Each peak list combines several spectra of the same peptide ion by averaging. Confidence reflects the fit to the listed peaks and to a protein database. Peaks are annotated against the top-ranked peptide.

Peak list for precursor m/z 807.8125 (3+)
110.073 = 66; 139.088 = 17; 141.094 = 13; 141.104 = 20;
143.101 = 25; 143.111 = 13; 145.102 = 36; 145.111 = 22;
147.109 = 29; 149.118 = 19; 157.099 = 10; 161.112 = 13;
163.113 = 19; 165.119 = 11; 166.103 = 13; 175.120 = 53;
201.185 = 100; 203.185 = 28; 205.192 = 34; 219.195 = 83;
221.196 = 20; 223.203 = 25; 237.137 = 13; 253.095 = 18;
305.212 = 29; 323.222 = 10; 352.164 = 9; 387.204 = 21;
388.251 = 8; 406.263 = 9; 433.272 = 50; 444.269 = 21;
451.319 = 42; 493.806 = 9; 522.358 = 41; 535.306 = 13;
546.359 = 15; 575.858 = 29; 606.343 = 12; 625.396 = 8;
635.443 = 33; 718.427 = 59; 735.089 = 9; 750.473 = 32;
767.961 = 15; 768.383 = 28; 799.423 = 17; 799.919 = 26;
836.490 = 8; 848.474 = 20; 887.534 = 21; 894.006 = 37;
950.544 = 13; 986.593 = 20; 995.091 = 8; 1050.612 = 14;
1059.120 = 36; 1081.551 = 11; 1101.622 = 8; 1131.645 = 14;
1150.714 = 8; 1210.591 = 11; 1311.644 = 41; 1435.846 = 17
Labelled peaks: y1 at 451.319, y2 at 522.358, y3 at 635.443, y4 at 750.473, y5 at 887.534, y5++ at 444.269, y6 at 986.593, y6++ at 493.806, y7 at 1101.622, y13++ at 995.091, b1 at 433.272, b2 at 546.359, b5 at 1150.714, b5++ at 575.858, b6++ at 625.396, b8 at 1435.846, b8++ at 718.427, b9++ at 767.961, b10++ at 836.490, b11++ at 894.006, b12++ at 950.544, DVH internal at 352.164, imm. H at 110.073, whole tag at 305.212
Likeliest peptide: (+304.21)-QLGK(+304.21)DVADVHDIAK(+304.21)
Posterior probability: 99%
Explained intensity: 39%
Protein match: Flavodoxin 1 (fldA, P61949)
Taxon: Escherichia coli

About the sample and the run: organism=Escherichia coli. Fragmentation was carried out by HCD.